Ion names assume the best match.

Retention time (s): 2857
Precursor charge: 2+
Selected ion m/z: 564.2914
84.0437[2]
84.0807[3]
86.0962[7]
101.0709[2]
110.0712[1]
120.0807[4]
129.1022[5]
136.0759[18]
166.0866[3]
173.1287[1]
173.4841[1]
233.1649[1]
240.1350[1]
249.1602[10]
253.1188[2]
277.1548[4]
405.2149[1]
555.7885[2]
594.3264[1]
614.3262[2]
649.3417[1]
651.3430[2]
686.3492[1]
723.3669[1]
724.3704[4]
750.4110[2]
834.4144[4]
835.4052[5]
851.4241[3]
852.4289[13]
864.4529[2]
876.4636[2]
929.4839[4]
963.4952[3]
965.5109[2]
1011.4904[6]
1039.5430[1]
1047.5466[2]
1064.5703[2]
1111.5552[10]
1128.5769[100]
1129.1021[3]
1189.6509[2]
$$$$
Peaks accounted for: 166.0866 = y1, 253.1188 = y2, 594.3264 = y5, 723.3669 = y6, 851.4241 = y7, 277.1548 = b2, 405.2149 = b3, 249.1602 = a2, 84.0437 = Imm-E-H2O, 84.0807 = Imm-K-NH3, 86.0962 = Imm-L/I, 101.0709 = Imm-Q, 120.0807 = Imm-F, 136.0759 = Imm-Y
Top hit: YLQEKVNSF, 0.99
Modifications: none
Calculated monoisotopic mass: 1126.5659 Da
Precursor mass error: +2.1 ppm
Source protein: YLP motif-containing protein 1 (YLPM1, P49750)
Position in protein: 495-503
Taxon: Homo sapiens
Order taken from the database: Y1-L2, K5-N7

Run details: The sample analysed here came from Homo sapiens. The sample: run type: fraction series; strain: SK-N-MC expressing HLA-A*02:01; material: cells; health: Ewing sarcoma; treatment: untreated; extract: HLA class I peptides (bb7.2 immunoprecipitation); fraction: 7. The spectra come from peptides that were not subjected to protease digestion. The instrument used was Orbitrap Fusion.